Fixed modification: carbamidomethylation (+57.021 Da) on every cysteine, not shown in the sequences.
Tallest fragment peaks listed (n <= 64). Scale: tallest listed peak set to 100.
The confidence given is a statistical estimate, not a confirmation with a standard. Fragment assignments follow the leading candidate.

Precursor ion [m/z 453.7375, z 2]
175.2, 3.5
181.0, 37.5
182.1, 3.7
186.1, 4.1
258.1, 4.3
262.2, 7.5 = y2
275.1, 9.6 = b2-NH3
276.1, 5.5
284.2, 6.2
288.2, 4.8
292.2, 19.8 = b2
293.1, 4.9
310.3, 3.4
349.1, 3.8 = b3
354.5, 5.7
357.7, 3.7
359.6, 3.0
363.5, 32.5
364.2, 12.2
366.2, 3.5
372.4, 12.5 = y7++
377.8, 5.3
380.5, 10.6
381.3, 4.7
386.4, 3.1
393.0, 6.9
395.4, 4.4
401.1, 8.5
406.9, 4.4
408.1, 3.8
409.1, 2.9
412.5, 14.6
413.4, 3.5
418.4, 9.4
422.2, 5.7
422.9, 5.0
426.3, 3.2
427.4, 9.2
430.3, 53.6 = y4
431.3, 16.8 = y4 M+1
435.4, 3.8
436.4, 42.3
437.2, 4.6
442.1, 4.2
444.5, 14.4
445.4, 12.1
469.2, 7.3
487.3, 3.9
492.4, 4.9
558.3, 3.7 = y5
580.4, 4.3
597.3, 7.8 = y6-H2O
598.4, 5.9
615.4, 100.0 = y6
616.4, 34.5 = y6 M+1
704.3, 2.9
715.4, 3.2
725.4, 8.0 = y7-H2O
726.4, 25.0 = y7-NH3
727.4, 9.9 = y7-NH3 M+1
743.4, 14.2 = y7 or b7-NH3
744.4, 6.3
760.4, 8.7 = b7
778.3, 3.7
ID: YQGKPADK, confident, 99%
Modifications: none
Molecular formula: C40H63N11O13
Calculated monoisotopic mass: 905.4607 Da
Precursor mass error: -0.3 ppm
Share of listed intensity explained: 48%
Bonds covered: 6 of 7
Observed mass: 905.460 Da

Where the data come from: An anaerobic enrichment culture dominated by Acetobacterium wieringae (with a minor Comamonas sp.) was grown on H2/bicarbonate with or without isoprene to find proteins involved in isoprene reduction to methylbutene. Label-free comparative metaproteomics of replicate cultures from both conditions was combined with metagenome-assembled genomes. Sample details: organism: enrichment culture (Acetobacterium wieringae and Comamonas sp.); material: cells; medium: H2/bicarbonate minimal medium; treatment: isoprene; time: 10 days. Protease used: trypsin. The instrument in this experiment was Orbitrap Fusion Lumos; ions were fragmented by HCD. Fragment masses are of low resolution, good to about 0.5 m/z.